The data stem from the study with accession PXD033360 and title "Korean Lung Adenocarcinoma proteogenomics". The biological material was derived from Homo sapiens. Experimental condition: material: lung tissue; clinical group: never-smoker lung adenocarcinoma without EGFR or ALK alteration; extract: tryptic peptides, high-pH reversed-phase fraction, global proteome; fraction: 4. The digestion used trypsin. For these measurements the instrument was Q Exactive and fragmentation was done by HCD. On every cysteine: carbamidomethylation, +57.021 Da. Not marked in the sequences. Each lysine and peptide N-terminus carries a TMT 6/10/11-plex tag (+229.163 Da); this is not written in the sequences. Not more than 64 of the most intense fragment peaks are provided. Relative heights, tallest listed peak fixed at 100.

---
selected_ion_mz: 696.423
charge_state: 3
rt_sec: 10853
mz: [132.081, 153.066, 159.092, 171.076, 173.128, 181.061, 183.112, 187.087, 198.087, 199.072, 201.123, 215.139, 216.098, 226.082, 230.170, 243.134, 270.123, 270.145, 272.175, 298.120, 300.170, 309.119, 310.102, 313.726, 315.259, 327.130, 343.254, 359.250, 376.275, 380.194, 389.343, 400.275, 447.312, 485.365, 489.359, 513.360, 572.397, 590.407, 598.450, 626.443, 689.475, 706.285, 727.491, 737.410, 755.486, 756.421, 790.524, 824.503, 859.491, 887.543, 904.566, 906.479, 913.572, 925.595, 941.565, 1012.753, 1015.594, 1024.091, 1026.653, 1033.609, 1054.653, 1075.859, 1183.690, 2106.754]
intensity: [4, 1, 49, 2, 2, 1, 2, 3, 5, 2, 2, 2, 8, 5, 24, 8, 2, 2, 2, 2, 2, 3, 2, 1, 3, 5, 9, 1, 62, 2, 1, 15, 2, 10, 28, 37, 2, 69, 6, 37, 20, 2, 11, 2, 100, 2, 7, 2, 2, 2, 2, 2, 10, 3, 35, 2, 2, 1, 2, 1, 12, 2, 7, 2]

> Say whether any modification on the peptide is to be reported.
None to report.

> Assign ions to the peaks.
159.09 = W immonium, 173.13 = int(TV-CO), 183.11 = int(TV-H2O), 198.09 = int(NT-H2O), 201.12 = int(TV), 215.14 = int(TL), 216.10 = int(NT), 230.17 = whole tag, 243.13 = int(IE), 272.18 = int(WL-CO), 300.17 = int(WL), 315.26 = a1, 343.25 = b1, 359.25 = y1-NH3, 376.28 = y1, 400.28 = b2, 485.37 = a3, 489.36 = y2, 513.36 = b3, 572.40 = y3-H2O, 590.41 = y3, 598.45 = a4, 626.44 = b4, 689.48 = y4, 727.49 = a5, 755.49 = b5, 790.52 = y5, 887.54 = y6-NH3, 904.57 = y6, 913.57 = a6, 941.57 = b6, 1015.59 = y7-H2O, 1026.65 = a7, 1033.61 = y7, 1054.65 = b7, 1183.69 = b8

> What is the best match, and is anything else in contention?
{"LGLIEWLENTVTLK": "secure, 99%"}

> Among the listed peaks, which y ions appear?
y1, y2, y3, y4, y5, y6 and y7.

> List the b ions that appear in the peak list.
b1, b2, b3, b4, b5, b6, b7 and b8.